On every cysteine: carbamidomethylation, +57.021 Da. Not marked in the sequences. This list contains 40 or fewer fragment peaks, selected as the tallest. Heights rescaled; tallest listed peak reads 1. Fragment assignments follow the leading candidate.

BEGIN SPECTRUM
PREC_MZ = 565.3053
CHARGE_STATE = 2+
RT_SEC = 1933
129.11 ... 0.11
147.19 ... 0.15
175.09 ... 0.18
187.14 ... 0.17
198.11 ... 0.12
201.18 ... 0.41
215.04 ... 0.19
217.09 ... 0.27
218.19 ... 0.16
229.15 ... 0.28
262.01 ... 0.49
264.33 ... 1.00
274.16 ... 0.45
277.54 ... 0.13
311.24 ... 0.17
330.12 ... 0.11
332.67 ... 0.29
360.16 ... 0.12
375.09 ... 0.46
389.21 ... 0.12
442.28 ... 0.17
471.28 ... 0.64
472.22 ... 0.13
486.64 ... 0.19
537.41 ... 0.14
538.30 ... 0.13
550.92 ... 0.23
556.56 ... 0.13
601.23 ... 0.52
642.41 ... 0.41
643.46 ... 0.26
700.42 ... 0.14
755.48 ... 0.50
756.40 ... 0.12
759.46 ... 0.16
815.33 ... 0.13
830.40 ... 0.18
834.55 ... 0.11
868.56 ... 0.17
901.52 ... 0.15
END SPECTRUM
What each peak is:
y1-H2O+: 129.11
y1+: 147.19
y2-NH3+: 201.18
y2+: 218.19
b2+: 262.01
b3+: 375.09
y5+: 471.28
y5+ isotope: 472.22
prec-H2O++: 556.56
y7+: 642.41
y8+: 755.48
y9+: 868.56
Peptide call: M(ox)NIIGNPGVAK [very high]
Formula: C48H84N14O15S
Intensity explained: 38%
Backbone bonds with an ion: 6 of 10
Protein: Alkyl hydroperoxide reductase AhpD (ahpD, Q50441)
Protein positions: 104-114
Order taken from the database: M1-N2, G5-N6, P7-V9

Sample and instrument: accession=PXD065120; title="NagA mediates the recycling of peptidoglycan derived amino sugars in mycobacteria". The analysed material came from Mycolicibacterium smegmatis. Sample details: material: whole cells; medium: Middlebrook 7H9; time: mid-exponential phase (OD600 0.8); genotype: nagA deletion mutant. The protein sample was treated with trypsin for digestion. Recorded on Orbitrap Fusion. Low-resolution MS/MS; allow 0.5 m/z on fragment masses.